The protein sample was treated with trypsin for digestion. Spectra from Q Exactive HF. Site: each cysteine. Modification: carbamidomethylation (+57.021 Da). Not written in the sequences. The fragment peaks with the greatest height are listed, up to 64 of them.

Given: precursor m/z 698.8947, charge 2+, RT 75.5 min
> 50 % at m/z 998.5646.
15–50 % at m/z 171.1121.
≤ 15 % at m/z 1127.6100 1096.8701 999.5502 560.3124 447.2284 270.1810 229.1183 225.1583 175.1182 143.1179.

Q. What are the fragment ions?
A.
* 175.1182 = y1
* 447.2284 = y4
* 560.3124 = y5
* 998.5646 = y9
* 1127.6100 = y10
* 171.1121 = b2
* 270.1810 = b3
* 143.1179 = a2
* 229.1183 = int(VE)

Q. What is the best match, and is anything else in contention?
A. VAVEPDLIISGQR (99%)

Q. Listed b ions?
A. b2 and b3.